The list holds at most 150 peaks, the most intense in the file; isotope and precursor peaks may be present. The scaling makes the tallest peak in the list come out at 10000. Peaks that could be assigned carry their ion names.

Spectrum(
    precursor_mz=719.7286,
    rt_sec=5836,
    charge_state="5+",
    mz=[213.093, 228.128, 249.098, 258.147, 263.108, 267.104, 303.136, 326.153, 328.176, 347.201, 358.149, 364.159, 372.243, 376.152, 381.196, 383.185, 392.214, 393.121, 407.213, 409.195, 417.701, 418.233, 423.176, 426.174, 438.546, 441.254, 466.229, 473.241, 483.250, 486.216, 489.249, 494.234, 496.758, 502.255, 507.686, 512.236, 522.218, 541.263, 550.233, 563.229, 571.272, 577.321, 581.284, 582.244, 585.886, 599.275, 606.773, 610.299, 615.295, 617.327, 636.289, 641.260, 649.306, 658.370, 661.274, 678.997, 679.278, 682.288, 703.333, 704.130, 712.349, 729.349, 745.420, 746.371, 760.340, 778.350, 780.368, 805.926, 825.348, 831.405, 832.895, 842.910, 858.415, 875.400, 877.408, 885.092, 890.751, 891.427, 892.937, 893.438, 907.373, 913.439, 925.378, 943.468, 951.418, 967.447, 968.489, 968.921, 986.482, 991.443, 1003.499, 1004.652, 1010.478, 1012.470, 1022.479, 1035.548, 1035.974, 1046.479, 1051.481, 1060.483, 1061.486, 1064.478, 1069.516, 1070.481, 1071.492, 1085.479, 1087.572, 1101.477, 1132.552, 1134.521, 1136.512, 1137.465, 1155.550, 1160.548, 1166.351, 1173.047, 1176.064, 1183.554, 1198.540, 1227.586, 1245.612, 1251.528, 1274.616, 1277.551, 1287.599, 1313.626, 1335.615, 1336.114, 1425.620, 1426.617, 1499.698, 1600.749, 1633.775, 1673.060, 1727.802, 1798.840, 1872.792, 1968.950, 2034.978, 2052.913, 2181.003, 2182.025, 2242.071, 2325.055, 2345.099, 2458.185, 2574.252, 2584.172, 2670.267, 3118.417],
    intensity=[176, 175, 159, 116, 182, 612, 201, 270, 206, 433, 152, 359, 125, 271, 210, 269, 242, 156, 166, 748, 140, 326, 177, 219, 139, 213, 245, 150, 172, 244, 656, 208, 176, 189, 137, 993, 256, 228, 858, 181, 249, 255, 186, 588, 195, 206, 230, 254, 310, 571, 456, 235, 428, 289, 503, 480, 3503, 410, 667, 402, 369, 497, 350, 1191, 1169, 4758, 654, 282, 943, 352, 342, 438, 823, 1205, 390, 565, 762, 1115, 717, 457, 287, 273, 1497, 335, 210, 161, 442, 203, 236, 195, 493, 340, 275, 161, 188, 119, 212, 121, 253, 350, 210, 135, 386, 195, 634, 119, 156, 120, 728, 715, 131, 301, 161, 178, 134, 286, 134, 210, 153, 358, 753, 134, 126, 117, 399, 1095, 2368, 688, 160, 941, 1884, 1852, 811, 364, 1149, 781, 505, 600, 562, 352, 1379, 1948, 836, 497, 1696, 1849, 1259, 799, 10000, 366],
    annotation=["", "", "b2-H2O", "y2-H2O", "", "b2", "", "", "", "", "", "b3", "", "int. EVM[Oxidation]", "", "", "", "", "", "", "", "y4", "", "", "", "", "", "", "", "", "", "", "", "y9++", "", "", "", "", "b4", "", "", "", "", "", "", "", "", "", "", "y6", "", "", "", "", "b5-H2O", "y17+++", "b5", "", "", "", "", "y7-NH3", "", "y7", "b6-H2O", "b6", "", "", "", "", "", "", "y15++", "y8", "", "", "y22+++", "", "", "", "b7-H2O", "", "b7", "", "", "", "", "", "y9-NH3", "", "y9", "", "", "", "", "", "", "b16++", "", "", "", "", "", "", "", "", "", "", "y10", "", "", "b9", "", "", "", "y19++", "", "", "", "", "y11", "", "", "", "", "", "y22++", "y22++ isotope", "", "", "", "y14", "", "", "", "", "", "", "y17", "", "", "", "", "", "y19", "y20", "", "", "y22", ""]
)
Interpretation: EHPWEVM[Oxidation]PDLYFYRDPEEIEKEEQAAAEK
ID confidence: 0.99
Other contenders: none
Theoretical neutral mass: 3593.6297 Da
Mass error: -6.4 ppm
Explained intensity: 48%
Bond coverage: 19 of 28
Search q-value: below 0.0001
Neutral mass: 3593.607 Da

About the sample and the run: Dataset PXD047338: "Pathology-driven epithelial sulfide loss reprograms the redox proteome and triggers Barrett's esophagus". The sample originates from Homo sapiens. Sample conditions: material: esophageal biopsy. Cleaved with trypsin. Run on timsTOF Pro 2.